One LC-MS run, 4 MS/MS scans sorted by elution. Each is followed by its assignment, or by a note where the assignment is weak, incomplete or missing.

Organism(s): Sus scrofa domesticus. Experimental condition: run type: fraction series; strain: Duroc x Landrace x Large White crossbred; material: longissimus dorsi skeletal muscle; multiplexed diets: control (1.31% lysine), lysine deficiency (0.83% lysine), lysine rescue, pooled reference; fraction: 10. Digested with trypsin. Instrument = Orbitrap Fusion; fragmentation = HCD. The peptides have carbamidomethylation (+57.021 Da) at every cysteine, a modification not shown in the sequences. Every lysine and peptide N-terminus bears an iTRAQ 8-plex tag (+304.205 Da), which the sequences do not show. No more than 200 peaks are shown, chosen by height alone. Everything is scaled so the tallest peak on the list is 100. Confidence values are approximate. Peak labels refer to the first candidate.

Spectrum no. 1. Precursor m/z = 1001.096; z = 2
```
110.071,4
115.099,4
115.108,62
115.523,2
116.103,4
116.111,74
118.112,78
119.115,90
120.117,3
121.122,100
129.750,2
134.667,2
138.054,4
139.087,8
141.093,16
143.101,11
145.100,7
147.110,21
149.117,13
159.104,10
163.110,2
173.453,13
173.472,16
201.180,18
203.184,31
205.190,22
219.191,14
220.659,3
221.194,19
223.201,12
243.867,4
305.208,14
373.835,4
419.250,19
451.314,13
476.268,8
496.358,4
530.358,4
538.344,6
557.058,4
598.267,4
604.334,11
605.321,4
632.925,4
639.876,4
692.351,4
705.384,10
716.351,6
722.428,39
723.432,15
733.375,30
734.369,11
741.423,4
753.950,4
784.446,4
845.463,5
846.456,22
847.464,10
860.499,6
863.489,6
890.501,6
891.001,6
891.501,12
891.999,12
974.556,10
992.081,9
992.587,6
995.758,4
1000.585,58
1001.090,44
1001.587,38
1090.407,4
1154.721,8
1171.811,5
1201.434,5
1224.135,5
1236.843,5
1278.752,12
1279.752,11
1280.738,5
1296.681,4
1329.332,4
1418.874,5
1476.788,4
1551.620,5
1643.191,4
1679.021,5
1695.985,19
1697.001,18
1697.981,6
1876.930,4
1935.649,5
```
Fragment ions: 115.108 (reporter) | 116.103 (reporter) | 116.111 (reporter) | 118.112 (reporter) | 119.115 (reporter) | 120.117 (reporter) | 121.122 (reporter) | 305.208 (whole tag) | 419.250 (b1) | 451.314 (y1) | 476.268 (b2) | 538.344 (y2) | 604.334 (b3) | 639.876 (b6^2) | 716.351 (b4-17) | 722.428 (y4) | 723.432 (y4 M+1) | 733.375 (b4) | 753.950 (y8-18^2) | 846.456 (b5) | 847.464 (b5 M+1) | 992.081 (prec-17^2) | 992.587 (prec-17^2 M+1) | 1000.585 (prec^2) | 1001.090 (prec^2 M+1) | 1001.587 (prec^2 M+2) | 1154.721 (y5) | 1278.752 (b6) | 1279.752 (b6 M+1)
Assignment: NGQEIKPSSK selected as M+1 (99%)
PTMs: only the fixed ones; Chemical formula: C66[13C]21H150N23[15N]3O26; Calculated monoisotopic mass: 1999.1830 Da; Cleavages seen: 8 of 9; Precursor neutral mass: 2000.177 Da (M+1 peak)

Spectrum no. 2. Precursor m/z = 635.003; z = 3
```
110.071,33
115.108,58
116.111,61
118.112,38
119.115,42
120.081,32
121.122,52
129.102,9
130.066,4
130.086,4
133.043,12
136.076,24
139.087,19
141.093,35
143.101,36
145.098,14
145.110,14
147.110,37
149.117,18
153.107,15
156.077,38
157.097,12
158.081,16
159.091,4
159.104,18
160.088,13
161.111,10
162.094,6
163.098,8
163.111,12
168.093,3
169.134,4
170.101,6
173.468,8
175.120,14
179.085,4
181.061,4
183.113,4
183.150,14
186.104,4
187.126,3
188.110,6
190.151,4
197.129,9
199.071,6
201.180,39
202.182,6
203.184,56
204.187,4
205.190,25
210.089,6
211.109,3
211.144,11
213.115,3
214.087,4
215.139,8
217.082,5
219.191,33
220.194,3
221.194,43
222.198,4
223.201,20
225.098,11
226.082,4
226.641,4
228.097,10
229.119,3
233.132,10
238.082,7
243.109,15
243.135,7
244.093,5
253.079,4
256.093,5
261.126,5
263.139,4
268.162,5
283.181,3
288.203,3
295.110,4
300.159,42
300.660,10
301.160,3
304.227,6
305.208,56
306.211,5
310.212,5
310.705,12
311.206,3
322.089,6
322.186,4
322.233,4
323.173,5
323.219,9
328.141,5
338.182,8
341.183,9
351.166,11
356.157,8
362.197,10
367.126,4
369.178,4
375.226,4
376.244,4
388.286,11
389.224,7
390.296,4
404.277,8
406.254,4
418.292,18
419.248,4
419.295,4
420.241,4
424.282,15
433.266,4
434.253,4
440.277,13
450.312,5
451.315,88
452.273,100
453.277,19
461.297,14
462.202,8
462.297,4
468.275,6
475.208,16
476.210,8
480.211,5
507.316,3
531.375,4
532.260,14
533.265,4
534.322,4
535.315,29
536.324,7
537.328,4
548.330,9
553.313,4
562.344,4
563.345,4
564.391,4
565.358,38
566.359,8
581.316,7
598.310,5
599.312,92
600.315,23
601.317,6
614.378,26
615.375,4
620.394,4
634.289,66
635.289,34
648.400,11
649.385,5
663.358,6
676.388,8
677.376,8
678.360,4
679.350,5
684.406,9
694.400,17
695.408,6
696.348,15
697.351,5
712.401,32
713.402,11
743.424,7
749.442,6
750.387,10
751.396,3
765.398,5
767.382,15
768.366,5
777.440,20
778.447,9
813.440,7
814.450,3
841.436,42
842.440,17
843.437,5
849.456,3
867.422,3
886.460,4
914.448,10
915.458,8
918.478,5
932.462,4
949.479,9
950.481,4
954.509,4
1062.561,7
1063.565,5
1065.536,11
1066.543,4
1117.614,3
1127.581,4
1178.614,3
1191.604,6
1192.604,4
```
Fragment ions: 115.108 (reporter) | 116.111 (reporter) | 118.112 (reporter) | 119.115 (reporter) | 121.122 (reporter) | 238.082 (int(DGT(-h2o)-18)) | 256.093 (int(DGT(-h2o))) | 283.181 (y2^2) | 305.208 (whole tag) | 306.211 (whole tag M+1) | 389.224 (y4^2) | 424.282 (a1) | 451.315 (y1) | 452.273 (b1) | 453.277 (b1 M+1) | 535.315 (b2-64) | 548.330 (y2-17) | 565.358 (y2) | 566.359 (y2 M+1) | 599.312 (b2) | 600.315 (b2 M+1) | 601.317 (b2 M+2) | 648.400 (b3-64) | 676.388 (y3-18) | 677.376 (y3-17) | 684.406 (a3) | 694.400 (y3) | 695.408 (y3 M+1) | 712.401 (b3) | 713.402 (b3 M+1) | 777.440 (y4) | 778.447 (y4 M+1) | 813.440 (a4) | 814.450 (a4 M+1) | 841.436 (b4) | 842.440 (b4 M+1) | 843.437 (b4 M+2) | 932.462 (y6-17) | 949.479 (y6) | 950.481 (y6 M+1) | 954.509 (b5) | 1062.561 (y7) | 1063.565 (y7 M+1) | 1191.604 (y8) | 1192.604 (y8 M+1)
Assignment: FM(ox)IELDGT(-h2o)ENK (60%); alternatively FM(ox)IELD(-h2o)GTENK (25%)
Localization is not certain.
Precursor neutral mass: 1901.987 Da

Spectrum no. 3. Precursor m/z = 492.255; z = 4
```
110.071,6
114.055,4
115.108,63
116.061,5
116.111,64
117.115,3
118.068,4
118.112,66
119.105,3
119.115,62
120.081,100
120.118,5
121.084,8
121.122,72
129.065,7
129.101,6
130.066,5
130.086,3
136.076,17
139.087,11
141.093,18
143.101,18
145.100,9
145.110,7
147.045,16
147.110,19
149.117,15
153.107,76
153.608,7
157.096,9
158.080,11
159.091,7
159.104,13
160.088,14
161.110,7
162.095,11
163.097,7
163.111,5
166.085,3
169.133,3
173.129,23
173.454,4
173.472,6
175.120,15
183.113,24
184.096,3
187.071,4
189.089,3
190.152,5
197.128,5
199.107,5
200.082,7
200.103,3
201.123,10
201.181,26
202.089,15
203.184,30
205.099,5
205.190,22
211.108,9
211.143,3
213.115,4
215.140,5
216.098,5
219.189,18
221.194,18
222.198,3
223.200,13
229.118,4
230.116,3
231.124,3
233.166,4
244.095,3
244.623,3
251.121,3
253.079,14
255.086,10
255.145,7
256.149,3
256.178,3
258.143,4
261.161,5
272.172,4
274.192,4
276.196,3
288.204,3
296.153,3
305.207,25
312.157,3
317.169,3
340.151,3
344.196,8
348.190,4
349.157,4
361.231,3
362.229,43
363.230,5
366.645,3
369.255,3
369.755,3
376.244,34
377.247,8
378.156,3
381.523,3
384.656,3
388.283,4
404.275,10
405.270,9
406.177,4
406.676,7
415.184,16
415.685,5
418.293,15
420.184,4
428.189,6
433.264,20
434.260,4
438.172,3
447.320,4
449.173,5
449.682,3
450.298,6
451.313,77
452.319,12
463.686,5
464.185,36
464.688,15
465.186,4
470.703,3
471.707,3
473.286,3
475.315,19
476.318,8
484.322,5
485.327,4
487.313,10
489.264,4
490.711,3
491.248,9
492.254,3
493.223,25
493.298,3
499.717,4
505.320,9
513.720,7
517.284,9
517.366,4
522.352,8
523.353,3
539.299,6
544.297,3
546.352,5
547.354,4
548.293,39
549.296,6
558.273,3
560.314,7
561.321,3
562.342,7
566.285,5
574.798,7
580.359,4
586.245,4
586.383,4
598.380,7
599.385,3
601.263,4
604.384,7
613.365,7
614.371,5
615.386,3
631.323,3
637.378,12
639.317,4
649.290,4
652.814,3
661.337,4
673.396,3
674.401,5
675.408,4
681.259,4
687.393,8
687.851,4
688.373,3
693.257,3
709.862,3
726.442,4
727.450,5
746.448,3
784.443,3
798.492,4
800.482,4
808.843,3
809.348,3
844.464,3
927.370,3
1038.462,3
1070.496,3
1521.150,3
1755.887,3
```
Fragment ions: 115.108 (reporter) | 116.111 (reporter) | 117.115 (reporter) | 118.112 (reporter) | 119.105 (reporter) | 119.115 (reporter) | 120.118 (reporter) | 121.122 (reporter) | 305.207 (whole tag) | 362.229 (b1) | 363.230 (b1 M+1) | 405.270 (a2) | 433.264 (b2) | 451.313 (y1) | 452.319 (y1 M+1) | 492.254 (prec^4) | 548.293 (b3) | 549.296 (b3 M+1) | 598.380 (y2) | 599.385 (y2 M+1) | 652.814 (y9-17^2) | 661.337 (y9^2) | 709.862 (y10^2) | 726.442 (y4) | 927.370 (b6)
Assignment: GADPEDVITGAFK plus a calcium ion in place of two protons (+37.947 Da), site not determined (90%)
Precursor neutral mass: 1964.991 Da

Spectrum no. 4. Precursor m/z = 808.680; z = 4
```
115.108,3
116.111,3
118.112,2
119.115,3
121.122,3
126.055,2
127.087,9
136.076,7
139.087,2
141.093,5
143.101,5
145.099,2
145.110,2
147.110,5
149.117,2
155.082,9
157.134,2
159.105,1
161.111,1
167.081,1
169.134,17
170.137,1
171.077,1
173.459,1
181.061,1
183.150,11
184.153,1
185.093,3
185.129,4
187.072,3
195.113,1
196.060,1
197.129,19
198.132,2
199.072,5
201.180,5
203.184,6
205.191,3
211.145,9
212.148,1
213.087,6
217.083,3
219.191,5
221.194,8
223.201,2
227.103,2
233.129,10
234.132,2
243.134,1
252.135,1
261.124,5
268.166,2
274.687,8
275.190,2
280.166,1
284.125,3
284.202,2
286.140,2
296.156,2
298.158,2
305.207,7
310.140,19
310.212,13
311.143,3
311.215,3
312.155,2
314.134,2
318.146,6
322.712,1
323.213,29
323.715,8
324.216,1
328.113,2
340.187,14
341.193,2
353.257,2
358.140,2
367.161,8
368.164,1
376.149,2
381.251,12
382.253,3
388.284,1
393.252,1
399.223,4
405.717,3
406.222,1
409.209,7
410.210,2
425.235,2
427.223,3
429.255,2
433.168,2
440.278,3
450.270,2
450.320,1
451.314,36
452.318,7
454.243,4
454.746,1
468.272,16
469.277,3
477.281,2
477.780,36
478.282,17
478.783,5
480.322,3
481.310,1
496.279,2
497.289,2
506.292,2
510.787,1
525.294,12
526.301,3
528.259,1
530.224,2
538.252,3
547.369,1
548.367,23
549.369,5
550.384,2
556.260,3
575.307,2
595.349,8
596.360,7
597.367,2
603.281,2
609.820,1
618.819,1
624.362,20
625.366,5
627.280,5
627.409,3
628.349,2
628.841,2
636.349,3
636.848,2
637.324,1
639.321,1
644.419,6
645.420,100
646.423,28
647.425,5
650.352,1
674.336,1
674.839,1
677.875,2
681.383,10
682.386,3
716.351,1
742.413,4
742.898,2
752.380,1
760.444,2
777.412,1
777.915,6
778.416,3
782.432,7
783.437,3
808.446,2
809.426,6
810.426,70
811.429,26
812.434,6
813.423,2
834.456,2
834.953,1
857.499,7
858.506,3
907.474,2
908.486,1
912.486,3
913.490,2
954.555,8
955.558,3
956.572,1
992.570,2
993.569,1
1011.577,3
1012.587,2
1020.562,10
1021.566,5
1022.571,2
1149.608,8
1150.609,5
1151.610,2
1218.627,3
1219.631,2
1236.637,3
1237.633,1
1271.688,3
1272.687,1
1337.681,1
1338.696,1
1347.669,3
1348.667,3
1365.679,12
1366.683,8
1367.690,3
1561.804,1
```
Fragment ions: 115.108 (reporter) | 116.111 (reporter) | 118.112 (reporter) | 119.115 (reporter) | 121.122 (reporter) | 127.087 (int(GP-28)) | 136.076 (immonium Y) | 155.082 (int(GP)) | 157.134 (int(LA-28)) | 169.134 (int(PV-28)) | 170.137 (int(PV-28) M+1) | 183.150 (int(PL-28)) | 184.153 (int(PL-28) M+1) | 185.093 (int(DP-28)) | 185.129 (int(LA)) | 187.072 (int(GE)) | 195.113 (int(PP)) | 197.129 (int(PV)) | 198.132 (int(PV) M+1) | 199.072 (int(ES-18)) | 211.145 (int(PL)) | 212.148 (int(PL) M+1) | 213.087 (int(DP)) | 217.083 (int(ES)) | 227.103 (int(EP)) | 233.129 (int(PY-28)) | 234.132 (int(PY-28) M+1) | 243.134 (int(LE)) | 252.135 (int(GPP)) | 261.124 (int(PY)) | 274.687 (y2^2) | 275.190 (y2^2 M+1) | 284.125 (int(GEP)) | 286.140 (int(VGE)) | 310.140 (int(PPD)) | 310.212 (int(PVL)) | 311.143 (int(PPD) M+1) | 311.215 (int(PVL) M+1) | 312.155 (int(VDP)) | 314.134 (int(SEP)) | 318.146 (int(PYG)) | 323.213 (y3^2) | 323.715 (y3^2 M+1) | 324.216 (y3^2 M+2) | 340.187 (int(EPL)) | 341.193 (int(EPL) M+1) | 367.161 (int(GPPD)) | 368.164 (int(GPPD) M+1) | 376.149 (int(DPY)) | 399.223 (int(LAVD)) | 429.255 (y5^2) | 433.168 (int(DPYG)) | 440.278 (a1) | 451.314 (y1) | 452.318 (y1 M+1) | 468.272 (b1) | 469.277 (b1 M+1) | 477.780 (y6^2) | 478.282 (y6^2 M+1) | 478.783 (y6^2 M+2) | 497.289 (y7-18^2) | 506.292 (y7^2) | 525.294 (b2) | 526.301 (b2 M+1) | 548.367 (y2) | 549.369 (y2 M+1) | 556.260 (int(PLESE)) | 596.360 (a3) | 597.367 (a3 M+1) | 624.362 (b3) | 625.366 (b3 M+1) | 627.409 (y3-18) | 636.349 (y9^2) | 636.848 (y9^2 M+1) | 645.420 (y3) | 646.423 (y3 M+1) | 647.425 (y3 M+2) | 681.383 (b4) | 682.386 (b4 M+1) | 760.444 (y4) | 782.432 (a5) | 783.437 (a5 M+1) | 810.426 (b5) | 811.429 (b5 M+1) | 812.434 (b5 M+2) | 857.499 (y5) | 858.506 (y5 M+1) | 907.474 (b6) | 954.555 (y6) | 955.558 (y6 M+1) | 992.570 (a7) | 993.569 (a7 M+1) | 1011.577 (y7) | 1012.587 (y7 M+1) | 1020.562 (b7) | 1021.566 (b7 M+1) | 1022.571 (b7 M+2) | 1149.608 (b8) | 1150.609 (b8 M+1) | 1151.610 (b8 M+2) | 1218.627 (b9-18) | 1219.631 (b9-18 M+1) | 1236.637 (b9) | 1237.633 (b9 M+1) | 1271.688 (y9) | 1272.687 (y9 M+1) | 1337.681 (a10) | 1338.696 (a10 M+1) | 1347.669 (b10-18) | 1348.667 (b10-18 M+1) | 1365.679 (b10) | 1366.683 (b10 M+1) | 1367.690 (b10 M+2) | 1561.804 (b12)
Assignment: YGVGEPLESEPVLAVDPYGPPDPPK selected as M+1 (99%)
PTMs: only the fixed ones; Chemical formula: C135[13C]14H228N32[15N]2O45; Calculated monoisotopic mass: 3229.7008 Da; Cleavages seen: 19 of 24; Precursor neutral mass: 3230.691 Da (M+1 peak)